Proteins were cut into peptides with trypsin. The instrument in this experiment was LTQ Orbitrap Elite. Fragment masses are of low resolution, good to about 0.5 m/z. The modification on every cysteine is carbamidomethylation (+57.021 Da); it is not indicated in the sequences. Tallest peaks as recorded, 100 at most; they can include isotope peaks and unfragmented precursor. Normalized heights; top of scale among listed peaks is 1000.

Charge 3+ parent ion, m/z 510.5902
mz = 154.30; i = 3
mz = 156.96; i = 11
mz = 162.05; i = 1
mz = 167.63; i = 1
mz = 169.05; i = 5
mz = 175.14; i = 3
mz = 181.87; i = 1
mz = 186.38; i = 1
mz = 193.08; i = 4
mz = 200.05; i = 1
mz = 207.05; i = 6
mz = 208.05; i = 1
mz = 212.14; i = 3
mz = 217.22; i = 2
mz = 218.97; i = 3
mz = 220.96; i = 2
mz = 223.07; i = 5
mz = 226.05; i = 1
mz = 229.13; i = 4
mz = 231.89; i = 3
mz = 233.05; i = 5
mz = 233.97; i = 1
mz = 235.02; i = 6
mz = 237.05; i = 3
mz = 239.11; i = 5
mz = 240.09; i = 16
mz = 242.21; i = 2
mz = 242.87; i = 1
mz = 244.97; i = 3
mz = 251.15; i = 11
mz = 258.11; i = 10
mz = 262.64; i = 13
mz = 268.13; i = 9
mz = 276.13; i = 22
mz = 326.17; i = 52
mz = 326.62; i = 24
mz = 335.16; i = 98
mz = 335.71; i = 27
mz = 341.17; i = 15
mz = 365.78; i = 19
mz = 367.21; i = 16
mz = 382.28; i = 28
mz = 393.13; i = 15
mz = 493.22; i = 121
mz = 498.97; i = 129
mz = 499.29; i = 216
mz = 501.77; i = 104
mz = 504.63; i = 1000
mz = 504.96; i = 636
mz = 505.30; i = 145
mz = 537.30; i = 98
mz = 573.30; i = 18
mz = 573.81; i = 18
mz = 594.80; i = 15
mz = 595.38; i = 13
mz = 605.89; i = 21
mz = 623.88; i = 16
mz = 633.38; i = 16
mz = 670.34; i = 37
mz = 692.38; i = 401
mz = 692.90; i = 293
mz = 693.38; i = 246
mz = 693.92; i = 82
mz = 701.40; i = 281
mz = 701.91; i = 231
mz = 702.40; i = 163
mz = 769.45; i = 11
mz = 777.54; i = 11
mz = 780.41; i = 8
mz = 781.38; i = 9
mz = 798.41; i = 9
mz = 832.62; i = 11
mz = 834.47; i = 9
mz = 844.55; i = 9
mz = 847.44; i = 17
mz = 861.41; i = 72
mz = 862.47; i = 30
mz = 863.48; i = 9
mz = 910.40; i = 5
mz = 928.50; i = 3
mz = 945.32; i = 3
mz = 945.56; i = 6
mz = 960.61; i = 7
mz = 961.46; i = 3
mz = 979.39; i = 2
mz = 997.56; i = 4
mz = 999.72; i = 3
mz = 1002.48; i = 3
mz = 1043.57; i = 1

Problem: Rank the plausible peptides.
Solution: NARDQFEQRTHK (secure, 99%)

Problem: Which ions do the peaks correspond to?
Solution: y5 2+ (335.16); precursor-H2O 3+ (504.63); y8 2+ (537.30); b11 2+ (692.38); b7 (861.41); b7 isotope (862.47)

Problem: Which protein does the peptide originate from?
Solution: Small ribosomal subunit protein uS10 (rpsJ, A0A1E7YQP5), residues 60 to 71.

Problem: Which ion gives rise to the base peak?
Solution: At m/z 504.63 the ion is precursor-H2O 3+, which denotes the whole peptide after loss of water.